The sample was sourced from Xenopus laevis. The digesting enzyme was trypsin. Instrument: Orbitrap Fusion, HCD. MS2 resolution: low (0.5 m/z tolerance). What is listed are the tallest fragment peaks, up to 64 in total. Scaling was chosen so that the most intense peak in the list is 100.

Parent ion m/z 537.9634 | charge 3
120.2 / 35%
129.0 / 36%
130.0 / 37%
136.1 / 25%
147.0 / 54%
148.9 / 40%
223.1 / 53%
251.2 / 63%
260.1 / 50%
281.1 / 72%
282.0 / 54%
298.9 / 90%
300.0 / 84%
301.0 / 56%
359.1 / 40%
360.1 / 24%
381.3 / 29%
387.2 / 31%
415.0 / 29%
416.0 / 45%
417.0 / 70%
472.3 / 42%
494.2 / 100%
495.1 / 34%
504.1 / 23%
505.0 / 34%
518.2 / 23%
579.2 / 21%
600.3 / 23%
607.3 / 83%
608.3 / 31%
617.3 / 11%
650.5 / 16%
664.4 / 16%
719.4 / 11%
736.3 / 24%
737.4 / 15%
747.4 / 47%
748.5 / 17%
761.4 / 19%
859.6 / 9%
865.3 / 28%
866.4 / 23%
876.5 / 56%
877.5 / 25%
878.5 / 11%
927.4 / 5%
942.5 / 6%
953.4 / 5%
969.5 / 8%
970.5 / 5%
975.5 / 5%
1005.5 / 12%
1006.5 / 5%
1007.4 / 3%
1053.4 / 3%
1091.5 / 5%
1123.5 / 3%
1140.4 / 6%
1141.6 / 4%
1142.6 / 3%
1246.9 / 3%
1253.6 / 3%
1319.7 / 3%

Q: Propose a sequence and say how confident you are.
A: {"HIENLEEFQLVLK": "99%"}

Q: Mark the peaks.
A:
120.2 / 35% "F immonium"
129.0 / 36% "y1-H2O"
130.0 / 37% "?"
136.1 / 25% "?"
147.0 / 54% "y1"
148.9 / 40% "?"
223.1 / 53% "a2"
251.2 / 63% "b2"
260.1 / 50% "y2"
281.1 / 72% "?"
282.0 / 54% "?"
298.9 / 90% "?"
300.0 / 84% "?"
301.0 / 56% "?"
359.1 / 40% "y3"
360.1 / 24% "?"
381.3 / 29% "?"
387.2 / 31% "?"
415.0 / 29% "?"
416.0 / 45% "?"
417.0 / 70% "?"
472.3 / 42% "y4"
494.2 / 100% "b4"
495.1 / 34% "b4 iso1"
504.1 / 23% "?"
505.0 / 34% "?"
518.2 / 23% "?"
579.2 / 21% "a5"
600.3 / 23% "y5"
607.3 / 83% "b5"
608.3 / 31% "b5 iso1"
617.3 / 11% "y10++"
650.5 / 16% "?"
664.4 / 16% "?"
719.4 / 11% "?"
736.3 / 24% "b6"
737.4 / 15% "?"
747.4 / 47% "y6"
748.5 / 17% "y6 iso1"
761.4 / 19% "?"
859.6 / 9% "y7-NH3"
865.3 / 28% "b7"
866.4 / 23% "?"
876.5 / 56% "y7"
877.5 / 25% "y7 iso1"
878.5 / 11% "?"
927.4 / 5% "?"
942.5 / 6% "?"
953.4 / 5% "?"
969.5 / 8% "?"
970.5 / 5% "?"
975.5 / 5% "?"
1005.5 / 12% "y8"
1006.5 / 5% "y8 iso1"
1007.4 / 3% "?"
1053.4 / 3% "?"
1091.5 / 5% "?"
1123.5 / 3% "b9-NH3"
1140.4 / 6% "b9"
1141.6 / 4% "b9 iso1"
1142.6 / 3% "?"
1246.9 / 3% "?"
1253.6 / 3% "b10"
1319.7 / 3% "?"